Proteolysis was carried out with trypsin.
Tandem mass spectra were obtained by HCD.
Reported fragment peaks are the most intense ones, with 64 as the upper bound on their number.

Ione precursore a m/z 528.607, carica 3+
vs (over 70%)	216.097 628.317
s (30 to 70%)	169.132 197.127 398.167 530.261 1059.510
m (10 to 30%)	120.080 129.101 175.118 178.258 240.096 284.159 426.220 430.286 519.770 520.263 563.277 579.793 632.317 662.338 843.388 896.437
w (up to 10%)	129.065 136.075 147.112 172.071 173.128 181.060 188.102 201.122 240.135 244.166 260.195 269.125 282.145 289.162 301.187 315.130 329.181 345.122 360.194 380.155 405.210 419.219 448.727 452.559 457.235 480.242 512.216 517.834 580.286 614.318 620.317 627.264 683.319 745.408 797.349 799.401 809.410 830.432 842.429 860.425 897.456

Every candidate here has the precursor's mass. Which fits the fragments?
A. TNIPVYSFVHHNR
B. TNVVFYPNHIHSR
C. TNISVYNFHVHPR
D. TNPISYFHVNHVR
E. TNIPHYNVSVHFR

Option A, TNIPVYSFVHHNR. b and y ions with a match: 16 for A, 2 for B, 4 for C, 5 for D and 6 for E.

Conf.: confident, 99%
Ions assigned: 120.080: immonium F; 136.075: immonium Y; 169.132: int PV-CO; 175.118: y1; 188.102: a2; 197.127: int PV; 216.097: b2; 282.145: y4(2+); 289.162: y2; 301.187: a3; 329.181: b3; 398.167: int YSF; 405.210: y6(2+); 426.220: y3; 448.727: y7(2+); 530.261: y8(2+); 563.277: y4; 579.793: b10(2+); 628.317: y10(2+); 662.338: y5; 809.410: y6; 896.437: y7; 1059.510: y8